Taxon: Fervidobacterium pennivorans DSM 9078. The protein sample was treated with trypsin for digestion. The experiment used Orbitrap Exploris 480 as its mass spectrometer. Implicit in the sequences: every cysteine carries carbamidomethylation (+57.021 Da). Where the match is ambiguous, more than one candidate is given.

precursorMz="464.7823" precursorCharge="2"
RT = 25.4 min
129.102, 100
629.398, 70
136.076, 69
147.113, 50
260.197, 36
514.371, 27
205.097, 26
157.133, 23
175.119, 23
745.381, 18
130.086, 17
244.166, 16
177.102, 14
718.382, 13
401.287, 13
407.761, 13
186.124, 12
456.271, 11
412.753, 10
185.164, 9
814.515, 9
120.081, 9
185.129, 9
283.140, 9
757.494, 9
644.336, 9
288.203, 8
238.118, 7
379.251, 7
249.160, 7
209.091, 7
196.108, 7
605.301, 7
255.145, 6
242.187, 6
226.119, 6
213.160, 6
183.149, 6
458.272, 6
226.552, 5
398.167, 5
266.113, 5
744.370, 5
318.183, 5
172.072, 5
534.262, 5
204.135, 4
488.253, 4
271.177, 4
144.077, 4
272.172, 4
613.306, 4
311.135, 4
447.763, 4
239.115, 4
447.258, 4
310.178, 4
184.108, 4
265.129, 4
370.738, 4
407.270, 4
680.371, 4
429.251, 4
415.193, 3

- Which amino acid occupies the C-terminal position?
  Arginine, written R.

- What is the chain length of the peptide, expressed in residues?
  Its length is 8 residues.

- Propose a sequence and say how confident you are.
  1. NGKDLILR (confident, 99%)

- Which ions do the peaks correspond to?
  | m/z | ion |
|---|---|
| 144.077 | a2 |
| 172.072 | b2 |
| 175.119 | y1 |
| 271.177 | y2-NH3 |
| 272.172 | a3 |
| 283.140 | b3-NH3 |
| 288.203 | y2 |
| 370.738 | y6-NH3++ |
| 379.251 | y6++ |
| 398.167 | b4-NH3 |
| 401.287 | y3 |
| 407.761 | y7++ |
| 415.193 | b4 |
| 456.271 | prec-NH3++ |
| 514.371 | y4 |
| 629.398 | y5 |
| 757.494 | y6 |
| 814.515 | y7 |

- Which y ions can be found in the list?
  y1, y2, y3, y4, y5, y6 and y7.

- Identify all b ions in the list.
  b2 and b4.